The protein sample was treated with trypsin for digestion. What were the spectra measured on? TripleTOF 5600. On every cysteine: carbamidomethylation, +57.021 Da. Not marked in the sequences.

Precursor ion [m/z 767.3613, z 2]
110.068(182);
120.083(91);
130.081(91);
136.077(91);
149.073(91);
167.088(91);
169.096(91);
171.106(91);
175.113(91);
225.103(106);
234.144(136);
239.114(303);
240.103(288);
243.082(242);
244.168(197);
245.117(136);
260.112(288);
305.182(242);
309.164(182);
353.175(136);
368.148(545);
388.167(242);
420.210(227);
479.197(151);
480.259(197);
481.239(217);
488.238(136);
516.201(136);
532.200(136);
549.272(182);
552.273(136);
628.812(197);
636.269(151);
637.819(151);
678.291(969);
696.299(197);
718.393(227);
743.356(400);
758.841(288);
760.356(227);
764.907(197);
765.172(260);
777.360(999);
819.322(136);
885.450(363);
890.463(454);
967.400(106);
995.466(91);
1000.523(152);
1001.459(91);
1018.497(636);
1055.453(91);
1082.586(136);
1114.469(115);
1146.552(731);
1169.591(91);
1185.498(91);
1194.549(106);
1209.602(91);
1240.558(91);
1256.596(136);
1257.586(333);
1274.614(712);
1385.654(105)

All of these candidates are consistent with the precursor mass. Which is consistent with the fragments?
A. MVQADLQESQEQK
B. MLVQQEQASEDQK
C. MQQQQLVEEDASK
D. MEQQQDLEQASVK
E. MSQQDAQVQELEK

C fits best. Matched b and y ion counts: 0 for A, 0 for B, 11 for C, 0 for D and 0 for E.

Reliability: 99%
Peaks accounted for: {"y2": 234.144, "y3": 305.182, "y4": 420.210, "y6": 678.291, "y7": 777.360, "y8": 890.463, "y9": 1018.497, "y10": 1146.552, "y11": 1274.614, "y11²⁺": 637.819, "b3": 388.167, "y9-NH3": 1001.459, "y11-H2O": 1256.596, "y11-NH3": 1257.586, "y11-H2O²⁺": 628.812, "y12-NH3": 1385.654, "b2-NH3": 243.082, "precursor-NH3²⁺": 758.841}